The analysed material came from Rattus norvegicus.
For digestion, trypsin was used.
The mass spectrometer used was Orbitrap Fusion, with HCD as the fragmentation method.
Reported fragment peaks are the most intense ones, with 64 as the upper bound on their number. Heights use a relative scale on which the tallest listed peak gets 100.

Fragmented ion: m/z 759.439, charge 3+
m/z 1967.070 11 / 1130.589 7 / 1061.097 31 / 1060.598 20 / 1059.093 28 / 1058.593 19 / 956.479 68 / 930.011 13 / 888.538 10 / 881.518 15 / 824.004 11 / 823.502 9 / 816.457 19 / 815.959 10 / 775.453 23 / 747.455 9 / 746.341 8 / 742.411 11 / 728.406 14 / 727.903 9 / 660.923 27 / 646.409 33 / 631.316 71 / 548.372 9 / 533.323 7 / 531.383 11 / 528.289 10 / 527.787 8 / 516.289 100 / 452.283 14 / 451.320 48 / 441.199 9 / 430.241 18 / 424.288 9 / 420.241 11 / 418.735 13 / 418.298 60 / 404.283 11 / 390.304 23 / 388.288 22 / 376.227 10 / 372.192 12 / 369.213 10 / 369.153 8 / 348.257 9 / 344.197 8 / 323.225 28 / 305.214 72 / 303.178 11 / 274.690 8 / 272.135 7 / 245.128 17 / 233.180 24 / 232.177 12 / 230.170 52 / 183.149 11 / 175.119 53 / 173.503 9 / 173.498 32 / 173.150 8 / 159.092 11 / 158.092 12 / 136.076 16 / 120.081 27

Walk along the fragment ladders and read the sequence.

Since the precursor at m/z 759.439 has charge 3+, its neutral mass is 2275.295 Da.

y series, read from the C-terminus, starting from water plus a proton (19.018):
y1 175.119: +156.101 = R
y? 516.289: +341.170 = an unassigned stretch
y? 631.316: +115.027 = D
y? 746.341: +115.025 = D
y? 956.479: +210.138 = a gap, perhaps L/I + P
MH+ exceeds the last y ion by 1319.82, corresponding to an unassigned stretch

b series read N-terminus first; origin at a proton (1.007):
b1 418.298: +417.291 = L/I with the terminal +304.21
b2 531.383: +113.085 = L/I
b3 646.409: +115.026 = D
b4 775.453: +129.044 = E
b5 888.538: +113.085 = L/I

Joining the ladders at b 888.538 and y 956.479: 432.29 = K(+304.21)

The steps fix (+304.21)-LLDELK(+304.21)[210.138 Da]DD[341.170 Da]R, where a mass stands for residues that they leave open. L stands for leucine or isoleucine, which have the same mass.

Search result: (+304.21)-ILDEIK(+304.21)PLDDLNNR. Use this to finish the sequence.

Gap 210.138 -> PL (210.137)
Gap 341.170 -> LNN (341.170)
Its calculated mass is 2275.303 Da, and the precursor gives 2275.295.

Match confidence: 99%
Annotation: 158.092 is y1-NH3, 175.119 is y1, 272.135 is y2-NH3, 305.214 is tag ion, 390.304 is a1, 418.298 is b1, 441.199 is internal PLDD, 516.289 is y4, 531.383 is b2, 631.316 is y5, 646.409 is b3, 660.923 is b6++, 746.341 is y6, 747.455 is a4, 775.453 is b4, 815.959 is y11++, 816.457 is y11++ isotope, 823.502 is b9++, 824.004 is b9++ isotope, 888.538 is b5, 930.011 is y13++, 956.479 is y8